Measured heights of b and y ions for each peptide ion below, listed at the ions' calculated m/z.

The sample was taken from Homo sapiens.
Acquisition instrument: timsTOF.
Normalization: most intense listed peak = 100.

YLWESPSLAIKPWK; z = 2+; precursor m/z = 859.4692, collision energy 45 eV
- (277.155 23.71) [b2+]
- (333.192 51.86) [y2+]
- (430.245 51.86) [y3+]
- (463.234 38.53) [b3+]
- (558.340 100.00) [y4+]
- (592.277 31.86) [b4+]
- (671.424 54.83) [y5+]
- (679.309 24.44) [b5+]
- (742.461 53.32) [y6+]
- (855.545 42.97) [y7+]
- (942.577 55.57) [y8+]
- (1039.630 28.88) [y9+]
- (1126.662 24.44) [y10+]
- (1255.704 48.14) [y11+]
- (1441.784 20.00) [y12+]

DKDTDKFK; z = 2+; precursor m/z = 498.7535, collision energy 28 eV
- (294.181 42.92) [y2+]
- (359.156 68.95) [b3+]
- (422.276 4.57) [y3+]
- (460.204 12.78) [b4+]
- (537.303 43.38) [y4+]
- (575.231 13.70) [b5+]
- (638.351 45.21) [y5+]
- (703.326 21.01) [b6+]
- (753.378 100.00) [y6+]
- (850.394 21.46) [b7+]

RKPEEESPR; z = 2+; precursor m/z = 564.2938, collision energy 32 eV
- (359.204 61.33) [y3+]
- (488.246 50.68) [y4+]
- (511.299 62.65) [b4+]
- (746.332 81.35) [y6+]
- (769.384 62.65) [b6+]
- (843.384 100.00) [y7+]
- (971.479 53.32) [y8+]

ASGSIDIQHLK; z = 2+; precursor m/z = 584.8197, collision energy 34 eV
- (303.130 42.21) [b4+]
- (397.256 74.85) [y3+]
- (525.314 31.15) [y4+]
- (638.398 48.75) [y5+]
- (753.425 100.00) [y6+]
- (866.509 36.18) [y7+]
- (1010.563 38.18) [y9+]
- (1022.527 17.09) [b10+]

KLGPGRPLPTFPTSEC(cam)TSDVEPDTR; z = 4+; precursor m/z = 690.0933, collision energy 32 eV
- (488.246 66.11) [y4+]
- (582.848 95.02) [b11++]
- (617.289 100.00) [y5+]
- (681.898 84.28) [b13++]
- (716.357 57.86) [y6+]
- (725.414 30.57) [b14++]
- (789.936 35.55) [b15++]
- (831.384 54.54) [y7+]
- (869.951 62.79) [b16++]
- (918.416 49.58) [y8+]
- (920.475 64.45) [b17++]
- (963.991 60.35) [b18++]
- (1019.464 31.40) [y9+]
- (1021.504 61.13) [b19++]

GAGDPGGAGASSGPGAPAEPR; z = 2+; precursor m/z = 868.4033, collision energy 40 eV
- (272.172 38.40) [y2+]
- (569.304 56.79) [y5+]
- (583.247 44.80) [b8+]
- (794.416 100.00) [y8+]
- (885.370 28.00) [b12+]
- (1096.538 8.80) [y12+]
- (1281.618 24.00) [y15+]
- (1435.692 31.20) [y17+]

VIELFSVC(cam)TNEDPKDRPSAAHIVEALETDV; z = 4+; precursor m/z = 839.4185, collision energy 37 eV
- (213.160 54.82) [b2+]
- (334.161 100.00) [y3+]
- (342.202 60.48) [b3+]
- (455.286 71.75) [b4+]
- (602.355 47.56) [b5+]
- (788.455 61.27) [b7+]
- (875.436 52.41) [y8+]
- (948.486 45.96) [b8+]
- (1044.507 69.34) [b18++]
- (1284.106 44.34) [y23++]

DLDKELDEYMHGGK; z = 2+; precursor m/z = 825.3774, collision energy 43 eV
- (229.118 45.97) [b2+]
- (261.156 77.44) [y3+]
- (398.215 66.11) [y4+]
- (472.240 44.36) [b4+]
- (529.255 42.75) [y5+]
- (601.283 69.34) [b5+]
- (714.367 61.28) [b6+]
- (821.361 38.72) [y7+]
- (829.394 34.67) [b7+]
- (936.388 100.00) [y8+]
- (1049.472 58.89) [y9+]
- (1178.515 62.11) [y10+]
- (1306.610 52.44) [y11+]

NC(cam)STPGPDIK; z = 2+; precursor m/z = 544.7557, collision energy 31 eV
- (260.197 41.63) [y2+]
- (275.081 23.85) [b2+]
- (362.113 5.58) [b3+]
- (463.161 34.01) [b4+]
- (472.277 37.57) [y4+]
- (529.298 59.38) [y5+]
- (560.213 30.96) [b5+]
- (617.235 34.52) [b6+]
- (626.351 100.00) [y6+]
- (727.398 34.01) [y7+]
- (814.430 47.71) [y8+]
- (829.315 31.98) [b8+]

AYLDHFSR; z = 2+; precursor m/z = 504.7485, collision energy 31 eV
- (235.108 56.01) [b2+]
- (262.151 28.52) [y2+]
- (348.192 42.97) [b3+]
- (409.219 72.90) [y3+]
- (463.219 25.34) [b4+]
- (546.278 61.96) [y4+]
- (600.278 20.07) [b5+]
- (661.305 89.06) [y5+]
- (747.346 17.60) [b6+]
- (774.389 100.00) [y6+]
- (937.453 60.21) [y7+]

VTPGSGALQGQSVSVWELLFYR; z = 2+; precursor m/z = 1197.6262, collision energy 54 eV
- (485.251 63.09) [y3+]
- (570.288 82.13) [b7+]
- (683.372 23.80) [b8+]
- (811.431 100.00) [b9+]
- (868.452 69.04) [b10+]
- (1026.541 26.20) [y7+]
- (1182.611 51.17) [b13+]
- (1368.712 25.00) [b15+]

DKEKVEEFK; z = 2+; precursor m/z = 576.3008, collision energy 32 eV
- (294.181 42.14) [y2+]
- (373.172 47.71) [b3+]
- (501.267 30.47) [b4+]
- (552.266 90.87) [y4+]
- (600.335 48.73) [b5+]
- (651.335 62.94) [y5+]
- (729.378 30.47) [b6+]
- (779.430 100.00) [y6+]
- (858.420 37.57) [b7+]
- (908.472 95.95) [y7+]
- (1005.489 5.08) [b8+]

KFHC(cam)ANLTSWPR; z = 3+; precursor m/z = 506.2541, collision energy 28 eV
- (272.172 61.43) [y2+]
- (276.171 62.99) [b2+]
- (379.674 75.59) [b6++]
- (413.230 54.35) [b3+]
- (436.216 66.16) [b7++]
- (458.251 43.31) [y3+]
- (545.283 100.00) [y4+]
- (621.296 59.86) [y10++]
- (644.297 31.49) [b5+]
- (646.331 81.10) [y5+]
- (758.340 41.72) [b6+]
- (759.415 36.23) [y6+]
- (871.424 40.16) [b7+]

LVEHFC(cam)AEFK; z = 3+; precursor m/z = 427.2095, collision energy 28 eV
- (294.181 93.16) [y2+]
- (342.202 34.74) [b3+]
- (423.224 30.00) [y3+]
- (494.261 31.05) [y4+]
- (583.769 4.74) [y9++]
- (654.292 100.00) [y5+]
- (801.360 17.37) [y6+]
- (857.397 11.05) [b7+]
- (938.419 5.79) [y7+]
- (1067.462 22.63) [y8+]